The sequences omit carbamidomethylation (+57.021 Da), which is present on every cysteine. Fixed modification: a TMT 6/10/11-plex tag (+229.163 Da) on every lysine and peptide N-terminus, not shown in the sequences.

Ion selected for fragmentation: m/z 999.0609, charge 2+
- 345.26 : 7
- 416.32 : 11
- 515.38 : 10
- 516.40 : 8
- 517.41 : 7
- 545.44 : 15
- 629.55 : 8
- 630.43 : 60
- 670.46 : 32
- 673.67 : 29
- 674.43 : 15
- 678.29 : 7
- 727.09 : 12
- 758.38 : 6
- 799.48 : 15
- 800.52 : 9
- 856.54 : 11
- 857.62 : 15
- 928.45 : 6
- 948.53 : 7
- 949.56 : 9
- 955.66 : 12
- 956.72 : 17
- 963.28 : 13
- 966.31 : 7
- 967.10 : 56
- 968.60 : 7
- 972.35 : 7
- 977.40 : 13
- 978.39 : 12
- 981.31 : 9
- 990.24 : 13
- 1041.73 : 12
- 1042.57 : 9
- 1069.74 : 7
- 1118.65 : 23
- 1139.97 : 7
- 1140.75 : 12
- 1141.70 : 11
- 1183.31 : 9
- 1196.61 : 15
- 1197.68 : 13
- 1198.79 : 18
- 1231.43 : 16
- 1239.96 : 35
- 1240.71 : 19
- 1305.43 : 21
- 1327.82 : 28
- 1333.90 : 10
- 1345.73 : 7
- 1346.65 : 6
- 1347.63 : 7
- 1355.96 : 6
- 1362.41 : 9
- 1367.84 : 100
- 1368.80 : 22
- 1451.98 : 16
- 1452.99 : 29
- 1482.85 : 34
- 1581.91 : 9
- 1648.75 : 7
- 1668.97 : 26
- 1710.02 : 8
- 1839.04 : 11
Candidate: VSVN(deam)GAVVLEEPVGELR, 98%
Modified residues: deamidation on N4
Formula: C85[13C]4H150N21[15N]O29
Calculated monoisotopic mass: 1996.1044 Da
Precursor mass error: +1.4 ppm
Share of listed intensity explained: 50%
Bonds covered: 11 of 16
From protein: Phosphoribosylformylglycinamidine synthase (PFAS, O15067)
Location: 992-1008
Neutral mass: 1996.107 Da
Fragment assignments:
y6: 670.46
y7: 799.48
y8: 928.45
y9: 1041.73
y10: 1140.75
y11: 1239.96
y13: 1367.84
y14: 1482.85
y15: 1581.91
y16: 1668.97
b2: 416.32
b3: 515.38
b4: 630.43
b6: 758.38
b7: 857.62
b8: 956.72
b9: 1069.74
b10: 1198.79
b11: 1327.82
b15: 1710.02
precursor-H2O 2+: 990.24
y7 M+1: 800.52
y9 M+1: 1042.57
y13 M+1: 1368.80

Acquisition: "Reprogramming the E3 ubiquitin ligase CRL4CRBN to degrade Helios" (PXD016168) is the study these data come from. The material is from Homo sapiens. Sample details: run type: fraction series; strain: Jurkat; material: cells; health: T-cell acute lymphoblastic leukemia cell line; time: 4 hours; tmt channels: vehicle (DMSO) x3, ALV1 1 µM, ALV2 1 µM; fraction: 11. Peptides were produced with trypsin as the protease. How were the spectra acquired? On Orbitrap Fusion Lumos, using CID. MS2 resolution: low (0.5 m/z tolerance).